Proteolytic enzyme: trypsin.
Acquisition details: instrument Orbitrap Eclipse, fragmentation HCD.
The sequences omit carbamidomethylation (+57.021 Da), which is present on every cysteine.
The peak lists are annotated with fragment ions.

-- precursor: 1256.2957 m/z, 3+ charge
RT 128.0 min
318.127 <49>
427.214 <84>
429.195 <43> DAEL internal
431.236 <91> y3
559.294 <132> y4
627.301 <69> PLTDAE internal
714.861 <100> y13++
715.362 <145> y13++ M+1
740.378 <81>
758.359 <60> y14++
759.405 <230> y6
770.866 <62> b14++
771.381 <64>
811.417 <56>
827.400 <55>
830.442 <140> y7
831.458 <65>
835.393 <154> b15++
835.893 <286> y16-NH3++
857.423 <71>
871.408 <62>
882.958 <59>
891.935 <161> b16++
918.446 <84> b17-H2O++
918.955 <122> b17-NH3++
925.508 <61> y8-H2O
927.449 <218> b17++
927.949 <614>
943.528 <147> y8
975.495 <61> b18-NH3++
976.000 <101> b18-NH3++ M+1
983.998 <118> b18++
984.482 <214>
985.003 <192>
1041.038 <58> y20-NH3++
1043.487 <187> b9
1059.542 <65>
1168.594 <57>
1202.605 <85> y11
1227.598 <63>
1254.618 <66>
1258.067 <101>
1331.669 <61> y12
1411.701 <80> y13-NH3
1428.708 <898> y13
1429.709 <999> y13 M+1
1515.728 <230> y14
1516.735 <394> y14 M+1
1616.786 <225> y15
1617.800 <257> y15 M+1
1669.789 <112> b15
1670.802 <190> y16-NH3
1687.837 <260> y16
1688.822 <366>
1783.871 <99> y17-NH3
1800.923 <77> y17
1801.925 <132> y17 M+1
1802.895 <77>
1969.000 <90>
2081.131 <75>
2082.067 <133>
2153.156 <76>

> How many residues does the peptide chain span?
Its length is 35 residues.

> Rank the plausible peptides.
1) SEAWADNRLPLTDAELALIATSPEGSDLASLQQQR | high, 99%

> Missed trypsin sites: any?
n = 1; after R8.

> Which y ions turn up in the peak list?
y3, y4, y6, y7, y8, y11, y12, y13, y14, y15, y16 and y17.

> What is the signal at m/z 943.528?
The ion at m/z 943.528 is y8, corresponding to the last 8 residues (LASLQQQR), charge 1+.

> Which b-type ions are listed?
b9, b14, b15, b16, b17 and b18.